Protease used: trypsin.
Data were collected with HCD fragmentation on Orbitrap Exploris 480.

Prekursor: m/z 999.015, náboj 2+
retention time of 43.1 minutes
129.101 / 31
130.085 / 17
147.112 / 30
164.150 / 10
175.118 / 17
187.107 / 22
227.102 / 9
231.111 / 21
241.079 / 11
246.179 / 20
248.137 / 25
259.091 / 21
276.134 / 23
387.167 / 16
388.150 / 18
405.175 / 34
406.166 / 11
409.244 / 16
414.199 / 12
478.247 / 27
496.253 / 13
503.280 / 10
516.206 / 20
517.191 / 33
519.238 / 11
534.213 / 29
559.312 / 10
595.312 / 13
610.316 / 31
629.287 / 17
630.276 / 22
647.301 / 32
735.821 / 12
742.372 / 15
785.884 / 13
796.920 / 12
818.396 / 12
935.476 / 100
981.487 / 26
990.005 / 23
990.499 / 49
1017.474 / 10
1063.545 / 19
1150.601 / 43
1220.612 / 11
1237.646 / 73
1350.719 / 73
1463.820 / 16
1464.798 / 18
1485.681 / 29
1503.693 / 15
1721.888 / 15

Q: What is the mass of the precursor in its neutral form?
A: First m/z − 1.00728, then × 2: 1996.015 Da.

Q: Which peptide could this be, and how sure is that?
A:
1) QFEEILSSKPEVNSYVK (secure)

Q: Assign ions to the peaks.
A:
| m/z | ion |
|---|---|
| 129.101 | y1-H2O |
| 130.085 | y1-NH3 |
| 147.112 | y1 |
| 227.102 | internal-PE |
| 241.079 | internal-EE-H2O |
| 246.179 | y2 |
| 248.137 | a2 |
| 259.091 | internal-EE |
| 276.134 | b2 |
| 387.167 | b3-H2O |
| 388.150 | b3-NH3 |
| 405.175 | b3 |
| 409.244 | y3 |
| 516.206 | b4-H2O |
| 517.191 | b4-NH3 |
| 519.238 | internal-FEEI |
| 534.213 | b4 |
| 610.316 | y5 |
| 629.287 | b5-H2O |
| 630.276 | b5-NH3 |
| 647.301 | b5 |
| 742.372 | b6-H2O |
| 785.884 | b14-H2O++ |
| 796.920 | y14++ |
| 935.476 | y8 |
| 990.005 | p-H2O++ |
| 990.499 | p-NH3++ |
| 1150.601 | y10 |
| 1220.612 | y11-NH3 |
| 1237.646 | y11 |
| 1350.719 | y12 |
| 1463.820 | y13 |
| 1721.888 | y15 |

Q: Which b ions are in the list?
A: b2, b3, b4 and b5.

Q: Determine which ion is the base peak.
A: For m/z 935.476, the assignment is y8: the last 8 residues (PEVNSYVK), charge 1+.

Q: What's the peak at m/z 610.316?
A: m/z 610.316 is y5: the last 5 residues (NSYVK), charge 1+.

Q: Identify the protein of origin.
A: Dienelactone hydrolase domain-containing protein (At3g23600, A0A654FBX6), residues 183 to 199; it is shared, with other genes numbering 3.